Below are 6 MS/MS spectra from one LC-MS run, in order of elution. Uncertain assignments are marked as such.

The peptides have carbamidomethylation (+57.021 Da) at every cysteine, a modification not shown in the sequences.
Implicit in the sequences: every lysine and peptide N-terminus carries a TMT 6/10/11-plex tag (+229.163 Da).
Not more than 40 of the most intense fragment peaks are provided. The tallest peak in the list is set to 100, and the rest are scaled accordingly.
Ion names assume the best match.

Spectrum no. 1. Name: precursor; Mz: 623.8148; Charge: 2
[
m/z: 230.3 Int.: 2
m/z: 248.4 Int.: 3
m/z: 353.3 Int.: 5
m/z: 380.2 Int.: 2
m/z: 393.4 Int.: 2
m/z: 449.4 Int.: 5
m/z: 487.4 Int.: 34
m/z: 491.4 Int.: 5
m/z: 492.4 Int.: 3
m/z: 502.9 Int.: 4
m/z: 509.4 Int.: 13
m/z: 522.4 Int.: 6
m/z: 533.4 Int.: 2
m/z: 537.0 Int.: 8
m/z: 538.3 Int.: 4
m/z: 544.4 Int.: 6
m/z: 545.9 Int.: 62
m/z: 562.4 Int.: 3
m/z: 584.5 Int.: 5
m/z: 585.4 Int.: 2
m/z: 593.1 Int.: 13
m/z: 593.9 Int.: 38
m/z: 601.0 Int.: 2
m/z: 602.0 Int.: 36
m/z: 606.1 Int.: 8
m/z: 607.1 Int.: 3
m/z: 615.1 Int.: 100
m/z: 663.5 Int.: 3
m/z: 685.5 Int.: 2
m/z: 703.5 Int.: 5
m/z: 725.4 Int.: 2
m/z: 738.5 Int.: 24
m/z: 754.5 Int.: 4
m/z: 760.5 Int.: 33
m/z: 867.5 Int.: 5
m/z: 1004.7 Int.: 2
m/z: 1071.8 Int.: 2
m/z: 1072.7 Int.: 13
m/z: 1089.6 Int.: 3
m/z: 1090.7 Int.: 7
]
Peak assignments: 487.4: y4; 703.5: y6; 393.4: b1; 544.4: b2; 760.5: b4; 1072.7: b7; 584.5: y5-18; 685.5: y6-18; 615.1: parent-18^2
Potential peptides:
  YETDAIQR with a sodium ion in place of a proton (+21.982 Da) (unlocalised) | fairly confident, 90%

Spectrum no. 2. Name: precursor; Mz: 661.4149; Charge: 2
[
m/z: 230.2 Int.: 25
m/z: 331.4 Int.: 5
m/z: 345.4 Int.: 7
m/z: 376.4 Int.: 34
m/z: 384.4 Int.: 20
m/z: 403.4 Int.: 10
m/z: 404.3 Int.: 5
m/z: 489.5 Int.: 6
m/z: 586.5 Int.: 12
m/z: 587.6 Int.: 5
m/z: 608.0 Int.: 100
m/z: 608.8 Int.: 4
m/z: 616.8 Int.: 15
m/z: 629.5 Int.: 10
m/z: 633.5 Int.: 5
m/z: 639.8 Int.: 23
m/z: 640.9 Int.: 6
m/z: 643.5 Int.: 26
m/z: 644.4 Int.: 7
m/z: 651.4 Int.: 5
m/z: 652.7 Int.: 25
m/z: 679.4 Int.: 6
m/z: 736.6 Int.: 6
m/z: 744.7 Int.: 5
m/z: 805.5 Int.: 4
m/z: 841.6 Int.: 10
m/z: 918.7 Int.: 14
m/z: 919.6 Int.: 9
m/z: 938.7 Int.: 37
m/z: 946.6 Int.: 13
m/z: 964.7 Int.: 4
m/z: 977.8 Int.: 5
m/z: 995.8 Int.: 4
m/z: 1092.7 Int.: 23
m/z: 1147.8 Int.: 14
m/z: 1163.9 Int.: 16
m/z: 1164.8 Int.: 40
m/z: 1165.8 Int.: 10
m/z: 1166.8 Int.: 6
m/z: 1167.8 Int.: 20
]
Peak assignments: 376.4: y1; 489.5: y2; 586.5: y3; 643.5: y4; 744.7: y5; 841.6: y6; 938.7: y7; 995.8: y8; 384.4: b2; 679.4: b5; 736.6: b6; 946.6: b8; 977.8: y8-18; 651.4: a5; 805.5: a7; 652.7: parent-18^2; 587.6: y3 isotope; 644.4: y4 isotope
Potential peptides:
  PGPPTGPIK | confident, 99%
Modified residues: only the fixed ones; Formula: C56[13C]8H106N12[15N]2O15; Theoretical neutral mass: 1320.8171 Da; Explained intensity: 38%

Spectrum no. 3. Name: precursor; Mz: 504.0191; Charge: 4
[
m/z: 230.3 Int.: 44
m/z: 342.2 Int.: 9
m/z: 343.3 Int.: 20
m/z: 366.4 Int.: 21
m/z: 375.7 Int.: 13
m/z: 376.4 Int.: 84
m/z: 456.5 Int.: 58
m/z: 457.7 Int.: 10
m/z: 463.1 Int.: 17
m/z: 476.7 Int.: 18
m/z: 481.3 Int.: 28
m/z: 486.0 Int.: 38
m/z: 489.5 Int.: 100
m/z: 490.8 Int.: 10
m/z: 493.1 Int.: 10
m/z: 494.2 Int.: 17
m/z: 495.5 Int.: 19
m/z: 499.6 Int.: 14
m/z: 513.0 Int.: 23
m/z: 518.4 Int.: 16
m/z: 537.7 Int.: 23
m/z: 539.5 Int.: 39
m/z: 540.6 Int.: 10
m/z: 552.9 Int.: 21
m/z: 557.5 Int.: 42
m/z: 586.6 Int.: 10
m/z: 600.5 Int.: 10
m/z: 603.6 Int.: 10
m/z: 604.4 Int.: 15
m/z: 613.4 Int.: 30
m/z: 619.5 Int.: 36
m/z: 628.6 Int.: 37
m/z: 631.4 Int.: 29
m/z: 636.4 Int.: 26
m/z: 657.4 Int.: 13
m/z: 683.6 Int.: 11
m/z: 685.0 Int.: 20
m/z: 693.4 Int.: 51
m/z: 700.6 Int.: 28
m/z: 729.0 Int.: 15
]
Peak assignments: 376.4: y1; 489.5: y2; 603.6: y3; 700.6: y4; 613.4: y8^2; 693.4: y9^2; 729.0: y10^2; 343.3: b1; 456.5: b2; 557.5: b3; 628.6: b4; 657.4: b9^2; 539.5: b3-18; 457.7: b2 isotope; 540.6: b3-18 isotope
Potential peptides:
  LLTACECVVPNLK with a calcium ion in place of two protons (+37.947 Da) (unlocalised) | fairly confident, 90%

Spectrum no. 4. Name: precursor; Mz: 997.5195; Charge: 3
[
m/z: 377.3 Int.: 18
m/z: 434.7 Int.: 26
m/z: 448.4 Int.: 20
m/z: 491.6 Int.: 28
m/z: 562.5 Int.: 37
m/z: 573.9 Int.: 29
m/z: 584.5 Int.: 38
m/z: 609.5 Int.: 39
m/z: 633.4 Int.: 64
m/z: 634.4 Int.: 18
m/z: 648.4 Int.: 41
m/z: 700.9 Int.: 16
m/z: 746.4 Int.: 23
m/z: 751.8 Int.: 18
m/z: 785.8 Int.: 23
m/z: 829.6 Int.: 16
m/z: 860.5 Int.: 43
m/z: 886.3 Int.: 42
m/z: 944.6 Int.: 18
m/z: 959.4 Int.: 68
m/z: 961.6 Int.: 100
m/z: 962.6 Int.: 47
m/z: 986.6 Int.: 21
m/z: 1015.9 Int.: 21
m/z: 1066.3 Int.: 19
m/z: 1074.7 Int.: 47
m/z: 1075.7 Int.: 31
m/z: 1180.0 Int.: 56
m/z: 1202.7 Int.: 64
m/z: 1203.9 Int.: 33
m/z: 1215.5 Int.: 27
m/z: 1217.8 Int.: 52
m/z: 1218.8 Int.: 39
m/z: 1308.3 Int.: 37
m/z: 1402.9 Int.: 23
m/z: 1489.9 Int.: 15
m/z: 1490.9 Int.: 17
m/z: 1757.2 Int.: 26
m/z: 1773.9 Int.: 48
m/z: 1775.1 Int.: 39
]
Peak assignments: 562.5: y5; 633.4: y6; 746.4: y7; 860.5: y8; 961.6: y9; 1074.7: y10; 1202.7: y11; 1402.9: y13; 1489.9: y14; 1773.9: y17; 648.4: b4; 573.9: b8^2; 1217.8: b9; 609.5: b9^2; 700.9: b11^2; 751.8: b12^2; 959.4: b16^2; 1015.9: b17^2; 1066.3: b18^2; 1180.0: b20^2; 1215.5: b21^2; 944.6: y9-17; 829.6: b14-18^2; 377.3: y3 or b1; 448.4: y4 or b2; 634.4: y6 isotope; 962.6: y9 isotope; 1075.7: y10 isotope; 1218.8: b9 isotope; 1490.9: y14 isotope; 1775.1: y17 isotope
Potential peptides:
  FAAEHTIFAS(-18.01)NTSSLQITNIANATTR | fairly confident, 85%
Modified residues: dehydration on S10; Formula: C128[13C]4H209N36[15N]O42; Theoretical neutral mass: 2989.5460 Da; Explained intensity: 80%

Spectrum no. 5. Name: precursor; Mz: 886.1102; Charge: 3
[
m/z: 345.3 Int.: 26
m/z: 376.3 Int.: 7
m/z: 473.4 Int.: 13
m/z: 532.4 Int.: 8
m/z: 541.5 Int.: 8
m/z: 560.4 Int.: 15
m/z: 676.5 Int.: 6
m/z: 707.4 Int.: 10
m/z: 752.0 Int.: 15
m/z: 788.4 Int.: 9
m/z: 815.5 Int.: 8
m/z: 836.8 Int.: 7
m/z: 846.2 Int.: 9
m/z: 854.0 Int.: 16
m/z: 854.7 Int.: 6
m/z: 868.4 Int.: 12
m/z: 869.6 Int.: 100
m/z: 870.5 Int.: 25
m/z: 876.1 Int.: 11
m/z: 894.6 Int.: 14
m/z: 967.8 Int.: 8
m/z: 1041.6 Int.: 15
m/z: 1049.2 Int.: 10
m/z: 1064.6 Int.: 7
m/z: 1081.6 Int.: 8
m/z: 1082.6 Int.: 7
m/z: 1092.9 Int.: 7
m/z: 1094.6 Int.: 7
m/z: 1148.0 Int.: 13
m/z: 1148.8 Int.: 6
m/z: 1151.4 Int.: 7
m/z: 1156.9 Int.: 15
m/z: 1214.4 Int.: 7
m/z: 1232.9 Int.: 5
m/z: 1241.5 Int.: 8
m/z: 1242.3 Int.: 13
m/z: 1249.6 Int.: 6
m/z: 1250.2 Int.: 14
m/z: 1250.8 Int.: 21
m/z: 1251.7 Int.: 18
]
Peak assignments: none
Potential peptides: not identified

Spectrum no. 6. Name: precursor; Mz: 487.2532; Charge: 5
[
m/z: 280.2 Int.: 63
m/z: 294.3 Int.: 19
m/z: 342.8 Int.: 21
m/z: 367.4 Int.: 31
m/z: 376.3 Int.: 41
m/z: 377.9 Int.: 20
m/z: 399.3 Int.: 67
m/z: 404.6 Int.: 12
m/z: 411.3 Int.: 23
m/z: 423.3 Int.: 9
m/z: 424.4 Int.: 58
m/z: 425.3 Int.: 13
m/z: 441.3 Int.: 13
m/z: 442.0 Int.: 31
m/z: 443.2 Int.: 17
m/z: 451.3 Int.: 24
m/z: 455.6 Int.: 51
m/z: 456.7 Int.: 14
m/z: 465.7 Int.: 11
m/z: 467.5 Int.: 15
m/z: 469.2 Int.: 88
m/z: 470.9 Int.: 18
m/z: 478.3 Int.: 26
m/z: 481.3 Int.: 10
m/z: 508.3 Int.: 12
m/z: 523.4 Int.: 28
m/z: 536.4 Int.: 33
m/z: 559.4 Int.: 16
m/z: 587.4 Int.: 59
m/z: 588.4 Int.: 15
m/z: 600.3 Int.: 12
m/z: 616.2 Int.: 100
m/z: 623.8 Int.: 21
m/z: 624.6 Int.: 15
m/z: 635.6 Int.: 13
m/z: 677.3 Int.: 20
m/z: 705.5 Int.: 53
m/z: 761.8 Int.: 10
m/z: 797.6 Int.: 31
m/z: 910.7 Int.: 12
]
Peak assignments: 376.3: y1; 536.4: y2; 635.6: y3; 623.8: y8^2; 705.5: y9^2; 367.4: b1; 424.4: b2; 587.4: b3; 294.3: b3^2; 342.8: b4^2; 797.6: b5; 399.3: b5^2; 910.7: b6; 559.4: a3; 425.3: b2 isotope; 588.4: b3 isotope
Potential peptides:
  HGYPLILYDVFPDVCK + a calcium ion in place of two protons (+37.947 Da) (site open) | fairly confident, 90%

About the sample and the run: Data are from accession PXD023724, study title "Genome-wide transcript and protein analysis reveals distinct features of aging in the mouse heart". Species of origin: Mus musculus. Sample conditions: strain: Diversity Outbred; material: heart; mixed in run: 10 mice of ages 6, 12 and 18 months, both sexes. The protease used was trypsin. Instrument used: Orbitrap Fusion. Fragmentation used: CID. Low-resolution MS/MS; allow 0.5 m/z on fragment masses.